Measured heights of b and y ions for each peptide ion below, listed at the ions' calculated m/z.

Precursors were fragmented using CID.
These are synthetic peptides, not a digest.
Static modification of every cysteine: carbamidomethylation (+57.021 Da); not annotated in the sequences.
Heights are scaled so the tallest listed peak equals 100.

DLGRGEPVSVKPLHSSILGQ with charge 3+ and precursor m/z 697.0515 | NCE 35
229.118 3 b2+
317.182 6 y3+
363.182 6 b7++
371.198 1 y7++
412.717 14 b8++
430.266 4 y4+
442.241 4 b4+
456.233 12 b9++
476.267 3 y9++
499.262 8 b5+
505.767 9 b10++
517.298 6 y5+
540.314 8 y10++
569.814 6 b11++
589.848 4 y11++
604.330 15 y6+
618.341 6 b12++
628.305 28 b6+
633.364 20 y12++
674.883 26 b13++
682.898 19 y13++
725.358 4 b7+
731.425 5 y14++
741.389 4 y7+
743.412 29 b14++
786.928 20 b15++
795.946 10 y15++
824.426 25 b8+
830.444 24 b16++
854.473 1 y8+
886.986 100 b17++
902.507 5 y17++
911.458 15 b9+
931.018 9 y18++
943.528 54 b18++
951.526 23 y9+
972.039 94 b19++
987.560 5 y19++
1010.527 35 b10+
1079.621 4 y10+
1138.621 3 b11+
1265.721 3 y12+

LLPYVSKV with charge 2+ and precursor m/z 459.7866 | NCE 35
227.175 26 b2+
346.703 100 y6++
401.247 13 b7++
432.282 2 y4+
586.360 2 b5+
673.392 2 b6+
692.398 70 y6+
801.487 8 b7+

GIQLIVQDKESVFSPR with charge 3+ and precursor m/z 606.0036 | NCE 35
253.640 1 y4++
272.172 5 y2+
299.171 6 b3+
303.174 3 y5++
346.690 4 y6++
359.204 19 y3+
411.211 2 y7++
412.255 8 b4+
475.259 2 y8++
498.298 6 b9++
506.272 100 y4+
525.340 21 b5+
532.772 7 y9++
562.819 26 b10++
596.801 7 y10++
624.408 9 b6+
646.336 70 y11++
655.869 44 b12++
692.373 17 y6+
702.878 19 y12++
729.404 25 b13++
752.466 4 b7+
759.420 27 y13++
772.920 5 b14++
821.415 8 y7+
823.449 23 y14++
867.493 1 b8+
879.991 1 y15++
995.588 3 b9+
1124.631 5 b10+
1211.663 4 b11+

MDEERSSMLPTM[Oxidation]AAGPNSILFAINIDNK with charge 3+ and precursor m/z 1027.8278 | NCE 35
358.701 3 y6++
374.650 4 b6++
376.183 13 y3+
394.219 2 y7++
467.753 4 y8++
489.267 7 y4+
524.295 2 y9++
540.228 6 b9++
580.837 7 y10++
603.310 63 y5+
624.353 3 y11++
639.279 3 b11++
661.261 8 b5+
681.375 8 y12++
712.796 12 b12++
716.394 43 y6+
729.901 27 y13++
748.293 32 b6+
758.412 28 y14++
783.833 31 b14++
787.431 59 y7+
793.930 19 y15++
812.344 29 b15++
829.449 13 y16++
835.325 6 b7+
860.871 9 b16++
902.967 7 y17++
917.892 14 b17++
934.499 86 y8+
953.491 11 y18++
961.408 41 b18++
966.366 20 b8+
1002.017 51 y19++
1017.950 26 b19++
1047.583 83 y9+
1058.559 6 y20++
1074.492 37 b20++
1079.450 18 b9+
1124.079 18 y21++
1148.026 36 b21++
1160.667 26 y10+
1167.595 9 y22++
1176.502 6 b10+
1183.545 52 b22++
1240.087 100 b23++
1247.699 18 y11+
1277.550 4 b11+
1289.162 11 y24++
1297.108 18 b24++
1353.683 24 y25++
1361.742 8 y12+
1411.164 16 b26++
1418.204 4 y26++
1424.585 15 b12+
1458.795 47 y13+
1468.185 8 b27++
1475.718 3 y27++
1495.623 13 b13+
1515.817 51 y14+
1566.660 34 b14+
1586.854 15 y15+
1623.681 23 b15+
1657.891 9 y16+
1720.734 2 b16+

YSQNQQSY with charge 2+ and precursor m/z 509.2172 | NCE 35
182.081 35 y1+
251.103 5 b2+
269.113 47 y2+
379.161 19 b3+
397.172 100 y3+
493.204 20 b4+
525.230 7 y4+
621.263 98 b5+
639.273 10 y5+
749.321 46 b6+
836.353 48 b7+

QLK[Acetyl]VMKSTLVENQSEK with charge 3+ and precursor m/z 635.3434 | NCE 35
242.150 7 b2+
256.166 1 b4++
276.155 4 y2+
303.148 3 y5++
363.187 11 y3+
367.669 3 y6++
412.255 12 b3+
417.204 20 y7++
429.249 3 b7++
473.746 17 y8++
479.773 3 b8++
491.246 6 y4+
511.324 13 b4+
524.269 4 y9++
536.315 24 b9++
567.786 19 y10++
585.849 16 b10++
605.289 44 y5+
642.364 12 b5+
650.371 7 b11++
697.353 24 y12++
707.392 2 b12++
734.332 98 y6+
746.887 39 y13++
770.459 2 b6+
771.421 8 b13++
814.937 6 b14++
831.940 51 y14++
833.400 100 y7+
857.491 3 b7+
879.459 10 b15++
888.482 6 y15++
946.484 22 y8+
958.539 3 b8+
1047.532 6 y9+
1071.623 4 b9+
1134.564 6 y10+
1170.692 1 b10+